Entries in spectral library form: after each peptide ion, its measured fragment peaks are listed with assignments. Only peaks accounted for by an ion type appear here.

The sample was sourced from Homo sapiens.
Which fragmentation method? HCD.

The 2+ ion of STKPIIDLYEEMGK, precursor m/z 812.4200
129.102, 100 y1-H2O+
130.087, 1 y1-NH3+
136.076, 6 immonium Y
147.113, 5 y1+
161.092, 2 a2+
183.149, 6 internal PI-CO
186.123, 2 y2-H2O+
189.087, 4 b2+
204.134, 7 y2+
211.144, 8 internal PI
212.140, 2 internal TK-H2O
230.149, 8 internal TK
293.113, 1 internal YE
299.171, 8 b3-H2O+
317.181, 4 b3+
324.229, 3 internal PII
335.172, 7 y3+
339.239, 2 internal KPI
414.235, 3 b4+
439.255, 6 internal PIID
464.217, 4 y4+
593.263, 4 y5+
640.398, 1 b6+
654.332, 7 y11++
709.370, 3 y12-H2O++
709.861, 1 y12-NH3++
718.378, 12 y12++
756.322, 8 y6+
869.406, 7 y7+
984.437, 13 y8+
1097.518, 13 y9+
1160.607, 1 b10+
1210.590, 8 y10+
1307.655, 76 y11+
Estimated probability: 0.99

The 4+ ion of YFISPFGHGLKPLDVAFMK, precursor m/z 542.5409
157.097, 6 internal SP-CO
167.093, 3 internal GH-CO
173.128, 17 internal IS-CO
183.149, 7 internal PL-CO
185.092, 3 internal SP
195.088, 5 internal GH
201.123, 12 internal IS
211.144, 3 internal PL
217.134, 9 internal PF-CO
233.165, 27 internal FI-CO
245.129, 5 internal PF
261.161, 10 internal FI
278.153, 12 y2+
283.144, 100 a2+
311.139, 21 b2+
326.170, 7 internal PLD
425.226, 11 y3+
439.208, 3 internal PFGH
460.748, 18 y8++
552.969, 27 y15+++
581.981, 20 y16+++
595.327, 13 y5+
609.313, 10 internal PFGHGL
706.888, 17 y13++
710.353, 14 y6+
780.424, 13 y14++
780.923, 17 y14++ 13C
819.943, 7 y15-H2O++
823.437, 5 y7+
828.949, 36 y15++
872.467, 27 y16++
920.489, 29 y8+
1048.594, 3 y9+
1049.590, 3 y9+ 13C
1218.686, 6 y11+
Estimated probability: 0.99